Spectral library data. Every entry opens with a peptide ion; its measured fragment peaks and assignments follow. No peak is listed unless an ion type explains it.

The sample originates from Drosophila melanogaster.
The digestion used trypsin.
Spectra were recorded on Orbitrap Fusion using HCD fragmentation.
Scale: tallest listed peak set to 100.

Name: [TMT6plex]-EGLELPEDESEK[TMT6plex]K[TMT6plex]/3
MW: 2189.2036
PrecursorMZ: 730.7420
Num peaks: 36
143.12 6 internal GL-CO
171.11 11 internal GL
227.10 5 internal PE
230.17 93 whole tag
300.16 8 internal GLE
331.22 13 a1
342.13 6 internal PED
359.21 26 b1
367.27 15 y2++
376.27 24 y1
416.23 18 b2
475.31 22 y4++
501.32 15 a3
529.32 29 b3
530.82 7 y5-H2O++
539.83 48 y5++
597.34 15 y6++
630.37 20 a4
658.36 100 b4
710.39 57 y8++
724.74 16 precursor-H2O+++
733.53 12 y2
743.45 16 a5
766.93 22 y9++
771.44 71 b5
907.97 6 b12++
916.50 12 y12++
949.61 10 y4
1078.65 7 y5
1112.57 30 b8
1193.67 9 y6
1241.61 6 b9
1322.71 7 y7
1419.77 63 y8
1457.68 6 b11
1532.86 7 y9
Certainty: 0.99

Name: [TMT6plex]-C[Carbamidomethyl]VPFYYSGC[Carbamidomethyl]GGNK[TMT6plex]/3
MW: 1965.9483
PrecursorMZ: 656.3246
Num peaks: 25
120.08 4 imm(F)
133.04 12 imm(C(cam))
136.08 100 imm(Y)
190.07 2 internal GC[Carbamidomethyl]-CO
218.06 2 internal GC[Carbamidomethyl]
223.11 3 internal YS-CO
230.17 30 whole tag
251.10 3 internal YS
275.08 3 internal GC[Carbamidomethyl]G
362.21 4 a1
376.28 15 y1
390.20 20 b1
461.28 6 a2
489.27 37 b2
490.32 5 y2
547.34 7 y3
586.32 2 b3
604.36 23 y4
705.39 9 a4
733.39 34 b4
764.39 4 y5
821.41 6 y6
868.46 8 a5
896.45 14 b5
908.45 8 y7
Certainty: 0.99

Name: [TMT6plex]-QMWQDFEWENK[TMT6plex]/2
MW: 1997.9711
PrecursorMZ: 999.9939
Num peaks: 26
120.08 11 imm(F)
159.09 6 imm(W)
230.17 100 whole tag
330.23 19 a1
358.23 46 b1
376.27 29 y1
461.28 11 a2
473.29 6 y2-NH3
489.27 36 b2
490.32 19 y2
602.34 5 y3-NH3
619.36 9 y3
647.35 10 a3
675.35 15 b3
803.41 15 b4
805.44 16 y4
918.43 36 b5
934.48 8 y5
1037.51 8 a6
1065.50 10 b6
1081.55 12 y6
1194.54 15 b7
1196.58 8 y7
1324.63 8 y8
1509.65 7 b9
1510.71 6 y9
Certainty: 0.99

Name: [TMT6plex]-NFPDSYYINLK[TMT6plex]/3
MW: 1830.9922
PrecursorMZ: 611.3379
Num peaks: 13
120.08 18 imm(F)
136.08 100 imm(Y)
230.17 39 whole tag
344.21 10 b1
376.28 26 y1
489.36 16 y2
491.28 19 b2
586.38 9 y3-NH3
603.40 11 y3
703.36 23 b4
772.39 10 b5-H2O
790.39 29 b5
953.46 19 b6
Certainty: 0.99

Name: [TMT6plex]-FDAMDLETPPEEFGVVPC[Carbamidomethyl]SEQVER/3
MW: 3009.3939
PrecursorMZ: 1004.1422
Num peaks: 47
120.08 11 imm(F)
175.12 25 y1
195.11 11 internal PP
199.11 6 internal TP
227.10 14 internal PE
230.10 7 internal PC[Carbamidomethyl]-CO
230.17 24 whole tag
258.09 9 internal PC[Carbamidomethyl]
296.16 6 internal TPP
304.16 6 y2
324.16 25 internal PPE
345.12 6 internal PC[Carbamidomethyl]S
356.14 16 internal PEE
377.24 8 b1
425.20 15 internal ETPP
453.20 36 internal PPEE
474.17 7 internal PC[Carbamidomethyl]SE
492.27 26 b2
502.73 8 y8++
531.29 12 y4
535.31 4 a3
560.23 5 internal PEEFG
563.30 21 b3
600.27 7 internal PPEEF
602.22 10 internal PC[Carbamidomethyl]SEQ
657.29 10 internal PPEEFG
666.35 4 a4
694.34 16 b4
701.29 4 internal PC[Carbamidomethyl]SEQV
747.36 16 y6
809.37 100 b5
894.46 4 a6
907.39 14 y7
922.45 31 b6
929.93 6 y16++
987.42 8 y8-NH3
1023.50 11 a7
1051.50 53 b7
1103.51 27 y9
1124.54 6 a8
1134.53 29 b8-H2O
1152.54 36 b8
1202.57 5 y10
1259.60 19 y11
1406.67 10 y12
1535.72 5 y13
1761.82 9 y15
Certainty: 0.99